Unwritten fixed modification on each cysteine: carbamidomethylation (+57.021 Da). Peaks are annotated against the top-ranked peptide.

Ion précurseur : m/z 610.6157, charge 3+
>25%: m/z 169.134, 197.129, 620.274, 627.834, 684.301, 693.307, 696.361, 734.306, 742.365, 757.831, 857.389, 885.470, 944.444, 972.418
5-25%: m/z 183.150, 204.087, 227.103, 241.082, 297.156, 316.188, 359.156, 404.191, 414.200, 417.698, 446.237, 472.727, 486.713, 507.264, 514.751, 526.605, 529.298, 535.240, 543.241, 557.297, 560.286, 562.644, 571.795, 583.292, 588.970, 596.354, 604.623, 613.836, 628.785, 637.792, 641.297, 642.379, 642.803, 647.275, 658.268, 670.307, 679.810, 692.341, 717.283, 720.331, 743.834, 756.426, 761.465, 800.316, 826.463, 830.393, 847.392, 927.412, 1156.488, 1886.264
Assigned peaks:
316.188 → y3
720.331 → b6
857.389 → b7
972.418 → b8
486.713 → b8²⁺
535.240 → b9²⁺
693.307 → b12²⁺
757.831 → b13²⁺
620.274 → b11-H2O²⁺
684.301 → b12-H2O²⁺
692.341 → a6
359.156 → int(TQE)
414.200 → int(PSTQ)
543.241 → int(PSTQE)
ID: DDARVYHDPSTQEPVT, probable, 90%
Theoretical neutral mass: 1828.8228 Da | Mass error: +1.4 ppm | From protein: Plectin (Plec, Q9QXS1) | Neutral mass: 1828.825 Da

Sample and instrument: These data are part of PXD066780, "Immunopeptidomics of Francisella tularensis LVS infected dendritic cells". The peptides were measured without protease digestion. Recorded on Q Exactive.